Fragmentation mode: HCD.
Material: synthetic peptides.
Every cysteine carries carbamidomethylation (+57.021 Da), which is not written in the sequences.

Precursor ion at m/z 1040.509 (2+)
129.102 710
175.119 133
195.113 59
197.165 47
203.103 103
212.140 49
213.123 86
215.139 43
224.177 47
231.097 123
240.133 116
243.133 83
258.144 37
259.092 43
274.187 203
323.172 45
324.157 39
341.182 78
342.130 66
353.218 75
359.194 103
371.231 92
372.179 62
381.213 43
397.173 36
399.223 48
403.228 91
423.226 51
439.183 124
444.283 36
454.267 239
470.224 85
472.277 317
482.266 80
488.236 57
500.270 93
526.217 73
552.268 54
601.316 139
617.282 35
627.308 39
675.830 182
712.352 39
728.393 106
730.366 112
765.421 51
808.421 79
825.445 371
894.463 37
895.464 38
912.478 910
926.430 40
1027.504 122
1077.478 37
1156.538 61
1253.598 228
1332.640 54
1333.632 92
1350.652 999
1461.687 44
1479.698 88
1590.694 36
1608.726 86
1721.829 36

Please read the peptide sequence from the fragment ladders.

Precursor m/z = 1040.509, charge = 2+, neutral mass = 2079.003 Da.

Starting from water plus a proton (19.018), the y series reads from the C-terminus:
y1 175.119: +156.101 = R
y2 274.187: +99.068 = V
y3 403.228: +129.041 = E
y? 728.393: +325.165 = a gap of unknown composition
y? 825.445: +97.052 = P
y? 912.478: +87.033 = S
y? 1027.504: +115.026 = D
y? 1156.538: +129.034 = E
y? 1253.598: +97.060 = P
y? 1350.652: +97.054 = P
y? 1479.698: +129.046 = E
y? 1608.726: +129.028 = E
y? 1721.829: +113.103 = L/I
Subtracting the last y ion from MH+: 358.18 = a gap of unknown composition

The b series goes from the N-terminus, and its starting value is a proton (1.007):
b2 231.097: +230.090 = maybe E + T, or M + V; order not shown
b3 359.194: +128.097 = K
b4 472.277: +113.083 = L/I
b5 601.316: +129.039 = E
b6 730.366: +129.050 = E

What the steps support is <gap 230.090>KLEEPPEDSP<gap 325.165>EVR; they leave the rest open. Leu and Ile weigh the same, so both are written L.

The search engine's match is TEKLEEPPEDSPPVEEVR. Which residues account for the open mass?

TE accounts for the 230.090 gap (calc. 230.090).
PVE accounts for the 325.165 gap (calc. 325.164).
Its calculated mass is 2079.001 Da, and the precursor gives 2079.003.

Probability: 99%
Labelled peaks: 175.119 y1; 274.187 y2; 403.228 y3; 728.393 y6; 825.445 y7; 912.478 y8; 1027.504 y9; 1156.538 y10; 1253.598 y11; 627.308 y11^2+; 1350.652 y12; 675.830 y12^2+; 1479.698 y13; 1608.726 y14; 1721.829 y15; 231.097 b2; 359.194 b3; 472.277 b4; 601.316 b5; 730.366 b6; 808.421 y7-NH3; 894.463 y8-H2O; 1332.640 y12-H2O; 1333.632 y12-NH3; 1461.687 y13-H2O; 341.182 b3-H2O; 454.267 b4-H2O; 712.352 b6-H2O; 203.103 a2; 444.283 a4; 195.113 int PP; 215.139 int LE-CO; 240.133 int EK-H2O; 243.133 int LE; 258.144 int EK; 259.092 int EE; 324.157 int EPP; 342.130 int PED; 353.218 int EKL-H2O; 371.231 int EKL; 381.213 int SPPV; 397.173 int DSPP; 423.226 int PPVE; 439.183 int PPED; 500.270 int EKLE; 526.217 int PPEDS; 552.268 int PPVEE; 895.464 y8-H2O 13C